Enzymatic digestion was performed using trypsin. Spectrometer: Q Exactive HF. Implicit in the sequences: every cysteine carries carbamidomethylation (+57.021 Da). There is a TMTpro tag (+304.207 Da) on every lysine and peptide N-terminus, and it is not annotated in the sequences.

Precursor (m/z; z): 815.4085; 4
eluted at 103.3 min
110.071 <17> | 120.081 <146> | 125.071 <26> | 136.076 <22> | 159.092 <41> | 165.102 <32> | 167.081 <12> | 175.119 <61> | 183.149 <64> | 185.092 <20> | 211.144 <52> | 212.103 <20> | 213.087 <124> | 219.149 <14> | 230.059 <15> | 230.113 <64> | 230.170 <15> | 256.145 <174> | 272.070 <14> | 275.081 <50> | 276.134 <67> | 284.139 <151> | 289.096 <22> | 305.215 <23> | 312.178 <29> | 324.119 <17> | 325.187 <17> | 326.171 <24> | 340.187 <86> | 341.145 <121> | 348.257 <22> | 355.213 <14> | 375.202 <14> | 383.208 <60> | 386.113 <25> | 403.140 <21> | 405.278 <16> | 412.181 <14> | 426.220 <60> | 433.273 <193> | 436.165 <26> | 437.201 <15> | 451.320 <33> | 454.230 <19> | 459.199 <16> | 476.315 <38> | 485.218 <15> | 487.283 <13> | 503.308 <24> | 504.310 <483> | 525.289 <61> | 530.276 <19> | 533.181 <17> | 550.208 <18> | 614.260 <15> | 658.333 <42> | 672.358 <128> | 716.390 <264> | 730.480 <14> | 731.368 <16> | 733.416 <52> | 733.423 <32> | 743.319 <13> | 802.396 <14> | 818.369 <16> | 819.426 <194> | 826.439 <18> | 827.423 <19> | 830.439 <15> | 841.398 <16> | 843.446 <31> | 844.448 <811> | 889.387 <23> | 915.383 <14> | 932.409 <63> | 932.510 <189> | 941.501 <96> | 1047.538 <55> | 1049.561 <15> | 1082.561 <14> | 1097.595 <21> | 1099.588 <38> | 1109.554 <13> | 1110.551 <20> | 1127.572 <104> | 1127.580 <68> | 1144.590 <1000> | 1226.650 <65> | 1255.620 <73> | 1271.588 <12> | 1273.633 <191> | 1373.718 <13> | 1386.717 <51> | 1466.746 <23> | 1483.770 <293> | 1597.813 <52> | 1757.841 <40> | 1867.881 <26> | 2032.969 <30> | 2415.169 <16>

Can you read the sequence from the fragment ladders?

The precursor ion (m/z 815.4085, charge 4+) has a neutral mass of 3257.605 Da.

y series, read from the C-terminus, starting from water plus a proton (19.018):
y1 175.119: +156.101 = R
y2 312.178: +137.059 = H
y3 426.220: +114.042 = N
y4 525.289: +99.069 = V
y5 672.358: +147.069 = F
y6 819.426: +147.068 = F
y7 932.510: +113.084 = L/I
y8 1047.538: +115.028 = D
y9 1144.590: +97.052 = P
y10 1273.633: +129.043 = E
y11 1386.717: +113.084 = L/I
y12 1483.770: +97.053 = P
y13 1597.813: +114.043 = N
y14 1757.841: +160.028 = C(+57.02)
y16 2032.969: +275.128 = maybe F + Q; order not shown
y? 2415.169: +382.200 = an open gap
MH+ minus the last y ion: 843.44 = an open gap

b ions read from the N-terminal end; the starting point is a proton (1.007):
b1 433.273: +432.266 = Q with the terminal +304.21
b2 504.310: +71.037 = A
b4 716.390: +212.080 = maybe D + P; order not shown
b5 844.448: +128.058 = Q
b6 941.501: +97.053 = P
b7 1127.580: +186.079 = W
b8 1226.650: +99.070 = V
b9 1373.718: +147.068 = F

The complement of y 1757.841 lies 128.06 from b 1373.718: Q

Result: QA<212.080>QPWVFQCNPLEPDLFFVNHR, incomplete where a mass is shown. L is written for L/I.

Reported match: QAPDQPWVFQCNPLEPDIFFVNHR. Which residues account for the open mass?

- PD: calculated 212.080, observed 212.080
Its calculated mass is 3257.604 Da, and the precursor gives 3257.605.

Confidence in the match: 99%
Peak annotations:
  175.119 y1
  312.178 y2
  426.220 y3
  525.289 y4
  672.358 y5
  819.426 y6
  932.510 y7
  1047.538 y8
  1144.590 y9
  1273.633 y10
  1386.717 y11
  1483.770 y12
  1597.813 y13
  1757.841 y14
  2032.969 y16
  2415.169 y19
  433.273 b1
  504.310 b2
  716.390 b4
  844.448 b5
  941.501 b6
  1127.580 b7
  1226.650 b8
  1373.718 b9
  802.396 y6-NH3
  1127.572 y9-NH3
  1255.620 y10-H2O
  1466.746 y12-NH3
  1867.881 y15-H2O
  487.283 b2-NH3
  826.439 b5-H2O
  827.423 b5-NH3
  1110.551 b7-NH3
  405.278 a1
  476.315 a2
  1099.588 a7
  183.149 internal PL-CO
  185.092 internal PD-CO
  211.144 internal PL
  212.103 internal NP
  213.087 internal PD
  256.145 internal PW-CO
  275.081 internal CN
  276.134 internal FQ
  284.139 internal PW
  289.096 internal QC
  325.187 internal NPL
  326.171 internal PDI
  340.187 internal PLE
  341.145 internal PDQ
  375.202 internal VFQ
  383.208 internal PWV
  403.140 internal QCN
  412.181 internal APDQ
  436.165 internal FQC
  454.230 internal NPLE
  485.218 internal CNPL
  530.276 internal PWVF
  550.208 internal FQCN
  658.333 internal PWVFQ
  818.369 internal PWVFQC
  110.071 Imm-H
  120.081 Imm-F
  159.092 Imm-W
  305.215 intact tag